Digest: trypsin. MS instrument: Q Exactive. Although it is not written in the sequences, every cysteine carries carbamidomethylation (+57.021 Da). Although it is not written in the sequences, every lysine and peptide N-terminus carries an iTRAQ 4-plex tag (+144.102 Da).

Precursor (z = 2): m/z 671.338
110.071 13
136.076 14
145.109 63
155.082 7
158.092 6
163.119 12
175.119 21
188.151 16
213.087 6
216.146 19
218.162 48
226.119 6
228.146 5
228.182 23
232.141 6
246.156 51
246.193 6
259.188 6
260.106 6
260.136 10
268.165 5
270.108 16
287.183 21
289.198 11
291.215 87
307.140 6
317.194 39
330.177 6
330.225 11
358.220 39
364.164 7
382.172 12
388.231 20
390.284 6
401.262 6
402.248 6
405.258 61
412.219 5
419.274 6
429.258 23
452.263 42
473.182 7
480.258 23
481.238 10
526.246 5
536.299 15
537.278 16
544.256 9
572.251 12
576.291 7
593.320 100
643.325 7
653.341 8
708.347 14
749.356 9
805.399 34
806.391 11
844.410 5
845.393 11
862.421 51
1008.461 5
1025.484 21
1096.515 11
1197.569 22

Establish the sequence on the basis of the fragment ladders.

The uncharged mass of the precursor at m/z 671.338 (2+) is 1340.661 Da.

y series read C-terminus first; origin at water plus a proton (19.018):
y1 291.215: +272.197 = K(+144.10)
y2 405.258: +114.043 = N
y3 536.299: +131.041 = M
y4 593.320: +57.021 = G
y5 708.347: +115.027 = possibly D
y6 805.399: +97.052 = P
y7 862.421: +57.022 = G
y8 1025.484: +163.063 = Y
y9 1096.515: +71.031 = A
Taking the last y ion from MH+ leaves 245.15 = T with the terminal +144.10

With a proton (1.007) as the starting point, the b ladder from the N-terminus reads:
b1 246.156: +245.149 = T with the terminal +144.10
b2 317.194: +71.038 = A
b3 480.258: +163.064 = Y
b4 537.278: +57.020 = G
b6 749.356: +212.078 = a gap, perhaps D + P

Combined: TAYGP(115.027 Da)GMNK. These steps give only the mass of each gap.

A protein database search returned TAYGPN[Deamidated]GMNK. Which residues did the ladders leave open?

The gap of 115.027 is N[Deamidated], calculated 115.027.
Peptide mass: 1340.664 Da (calculated).

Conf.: very high, 99%
Explained peaks: imm(Y) (136.08) | intact tag (145.11) | int GP (155.08) | int PN[Deamidated] (213.09) | a1 (218.16) | b1 (246.16) | int GPN[Deamidated] (270.11) | a2 (289.20) | y1 (291.22) | b2 (317.19) | y2-NH3 (388.23) | y2 (405.26) | a3 (452.26) | b3 (480.26) | y3 (536.30) | b4 (537.28) | y4-NH3 (576.29) | y4 (593.32) | y5 (708.35) | b6 (749.36) | y6 (805.40) | y7-NH3 (845.39) | y7 (862.42) | y8-NH3 (1008.46) | y8 (1025.48) | y9 (1096.52)